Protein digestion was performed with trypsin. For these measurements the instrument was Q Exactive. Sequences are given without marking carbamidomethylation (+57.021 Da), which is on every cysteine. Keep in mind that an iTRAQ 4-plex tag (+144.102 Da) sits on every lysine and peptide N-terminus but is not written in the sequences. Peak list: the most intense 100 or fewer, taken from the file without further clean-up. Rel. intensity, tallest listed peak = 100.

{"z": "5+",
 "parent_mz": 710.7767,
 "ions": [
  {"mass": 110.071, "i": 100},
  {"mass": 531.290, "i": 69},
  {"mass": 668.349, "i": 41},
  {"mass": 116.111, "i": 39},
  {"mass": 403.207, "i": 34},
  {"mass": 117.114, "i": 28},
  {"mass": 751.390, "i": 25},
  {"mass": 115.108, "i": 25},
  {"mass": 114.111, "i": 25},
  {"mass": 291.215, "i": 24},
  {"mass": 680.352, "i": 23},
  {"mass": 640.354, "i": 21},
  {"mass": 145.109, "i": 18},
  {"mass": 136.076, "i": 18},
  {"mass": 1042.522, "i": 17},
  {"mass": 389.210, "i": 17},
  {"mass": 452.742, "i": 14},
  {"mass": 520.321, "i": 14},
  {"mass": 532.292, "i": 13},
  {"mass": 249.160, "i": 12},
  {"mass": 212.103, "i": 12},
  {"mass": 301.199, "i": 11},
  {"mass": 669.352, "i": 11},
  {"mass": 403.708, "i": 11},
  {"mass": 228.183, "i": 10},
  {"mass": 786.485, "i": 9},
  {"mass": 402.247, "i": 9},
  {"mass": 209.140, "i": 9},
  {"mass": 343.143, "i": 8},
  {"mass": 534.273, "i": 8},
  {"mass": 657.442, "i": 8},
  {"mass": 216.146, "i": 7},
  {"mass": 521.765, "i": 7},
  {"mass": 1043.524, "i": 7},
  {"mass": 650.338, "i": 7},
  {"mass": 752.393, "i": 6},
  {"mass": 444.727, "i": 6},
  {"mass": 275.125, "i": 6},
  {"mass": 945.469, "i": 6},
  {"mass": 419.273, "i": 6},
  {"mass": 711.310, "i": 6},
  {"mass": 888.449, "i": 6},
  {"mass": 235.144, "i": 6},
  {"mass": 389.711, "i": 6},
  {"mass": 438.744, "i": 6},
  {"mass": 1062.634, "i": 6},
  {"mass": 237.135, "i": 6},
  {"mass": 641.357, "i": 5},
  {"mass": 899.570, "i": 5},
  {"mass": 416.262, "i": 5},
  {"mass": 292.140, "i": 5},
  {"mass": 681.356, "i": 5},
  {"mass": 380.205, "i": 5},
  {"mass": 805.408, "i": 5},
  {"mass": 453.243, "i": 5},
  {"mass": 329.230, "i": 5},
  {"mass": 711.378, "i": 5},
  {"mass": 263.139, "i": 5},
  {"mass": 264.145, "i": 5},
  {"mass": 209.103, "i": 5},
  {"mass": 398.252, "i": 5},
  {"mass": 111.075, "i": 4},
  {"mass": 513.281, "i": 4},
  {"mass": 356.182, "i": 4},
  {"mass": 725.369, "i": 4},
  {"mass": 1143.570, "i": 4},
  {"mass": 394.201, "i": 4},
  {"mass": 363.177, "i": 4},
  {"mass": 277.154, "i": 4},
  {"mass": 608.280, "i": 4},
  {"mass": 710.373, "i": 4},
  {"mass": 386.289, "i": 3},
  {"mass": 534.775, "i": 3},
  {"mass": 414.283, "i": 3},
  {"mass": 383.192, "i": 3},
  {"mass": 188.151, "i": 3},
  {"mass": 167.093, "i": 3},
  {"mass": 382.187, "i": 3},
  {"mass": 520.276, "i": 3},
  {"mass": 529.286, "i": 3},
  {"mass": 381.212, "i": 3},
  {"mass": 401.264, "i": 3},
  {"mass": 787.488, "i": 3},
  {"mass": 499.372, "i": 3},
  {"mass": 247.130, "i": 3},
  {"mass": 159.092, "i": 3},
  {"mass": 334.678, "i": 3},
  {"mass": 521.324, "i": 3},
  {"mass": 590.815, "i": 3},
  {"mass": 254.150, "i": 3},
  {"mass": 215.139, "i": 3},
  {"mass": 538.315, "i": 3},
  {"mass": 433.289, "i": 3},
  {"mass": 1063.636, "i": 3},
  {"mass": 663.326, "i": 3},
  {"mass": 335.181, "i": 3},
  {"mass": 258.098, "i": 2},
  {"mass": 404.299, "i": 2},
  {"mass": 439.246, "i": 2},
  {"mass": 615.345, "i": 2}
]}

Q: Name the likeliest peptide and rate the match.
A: ALSDHHVYLEGTLLKPNMVTPGHACTQK (prob. 99%)

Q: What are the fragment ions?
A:
291.215  y1
419.273  y2
520.321  y3
680.352  y4
751.390  y5
888.449  y6
444.727  y6(2+)
945.469  y7
1042.522  y8
521.765  y8(2+)
1143.570  y9
216.146  b1
329.230  b2
416.262  b3
531.290  b4
668.349  b5
334.678  b5(2+)
805.408  b6
403.207  b6(2+)
452.742  b7(2+)
534.273  b8(2+)
590.815  b9(2+)
401.264  y2-H2O
402.247  y2-NH3
663.326  y4-NH3
398.252  b3-H2O
513.281  b4-H2O
650.338  b5-H2O
394.201  b6-H2O(2+)
725.369  b12-H2O(2+)
188.151  a1
640.354  a5
209.103  int. HA
209.140  int. HV-CO
212.103  int. PN
215.139  int. TL
235.144  int. VY-CO
237.135  int. HV
247.130  int. HH-CO
249.160  int. YL-CO
263.139  int. VY
275.125  int. HH
277.154  int. YL
292.140  int. PGH
343.143  int. PNM
363.177  int. PGHA
386.289  int. LK
499.372  int. LLK
615.345  int. KPNM
110.071  immonium H
136.076  immonium Y
145.109  tag ion
114.111  reporter ion
115.108  reporter ion
116.111  reporter ion
117.114  reporter ion
111.075  immonium H M+1
335.181  b5(2+) M+1
403.708  b6(2+) M+1
453.243  b7(2+) M+1
521.324  y3 M+1
532.292  b4 M+1
534.775  b8(2+) M+1
641.357  a5 M+1
669.352  b5 M+1
681.356  y4 M+1
752.393  y5 M+1
1043.524  y8 M+1

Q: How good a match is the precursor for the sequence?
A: The error is -3.6 ppm relative to the theoretical m/z of 710.7792.